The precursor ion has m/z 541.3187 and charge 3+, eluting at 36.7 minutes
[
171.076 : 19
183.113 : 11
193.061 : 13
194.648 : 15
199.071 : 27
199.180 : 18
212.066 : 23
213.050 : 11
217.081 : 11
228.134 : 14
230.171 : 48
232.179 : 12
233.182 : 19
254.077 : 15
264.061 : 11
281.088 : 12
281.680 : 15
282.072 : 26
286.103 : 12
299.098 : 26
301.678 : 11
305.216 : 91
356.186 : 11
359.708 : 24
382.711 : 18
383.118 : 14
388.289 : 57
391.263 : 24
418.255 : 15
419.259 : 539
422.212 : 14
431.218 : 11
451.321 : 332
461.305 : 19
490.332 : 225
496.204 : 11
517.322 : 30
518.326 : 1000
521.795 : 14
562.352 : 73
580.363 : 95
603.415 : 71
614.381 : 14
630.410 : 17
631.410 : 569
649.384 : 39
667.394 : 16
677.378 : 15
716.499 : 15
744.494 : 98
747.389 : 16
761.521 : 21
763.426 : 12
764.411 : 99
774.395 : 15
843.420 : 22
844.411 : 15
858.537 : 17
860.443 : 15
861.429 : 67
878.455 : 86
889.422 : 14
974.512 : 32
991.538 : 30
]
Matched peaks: 451.32 -> y1 +K(tmtpro), 580.36 -> y2 +E, 667.39 -> y3 +S, 764.41 -> y4 +N(-nh3), 382.71 -> y4 2+, 878.46 -> y5 +N, 991.54 -> y6 +L, 419.26 -> b1 +(tmtpro)-N, 518.33 -> b2 +V, 631.41 -> b3 +L, 744.49 -> b4 +L, 858.54 -> b5 +N, 562.35 -> y2-H2O, 281.68 -> y2-H2O 2+, 649.38 -> y3-H2O, 747.39 -> y4-NH3, 860.44 -> y5-H2O, 861.43 -> y5-NH3, 431.22 -> y5-NH3 2+, 974.51 -> y6-NH3, 614.38 -> b3-NH3, 391.26 -> a1, 490.33 -> a2, 603.42 -> a3, 716.50 -> a4, 199.07 -> internal-SE-H2O, 212.07 -> internal-NN(-nh3), 217.08 -> internal-SE, 228.13 -> internal-LN, 281.09 -> internal-NN(-nh3)S-H2O, 299.10 -> internal-NN(-nh3)S, 305.22 -> cleaved tag
Peptide candidates:
1. (tmtpro)-NVLLNN(-nh3)SEK(tmtpro) (0.90)
Molecular formula: C59[13C]14H122N14[15N]4O22; Precursor mass error: +0.6 ppm; Intensity explained: 86%; Bond coverage: 8 of 8; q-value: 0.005; Protein: RNA cytosine C(5)-methyltransferase NSUN2 (NSUN2, Q08J23); Location: 569-577; Taxon: Homo sapiens

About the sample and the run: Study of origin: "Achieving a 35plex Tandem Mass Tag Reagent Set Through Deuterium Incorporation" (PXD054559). Organism of origin: Homo sapiens. Experimental condition: material: cells. Digest: trypsin. Fragmentation: HCD.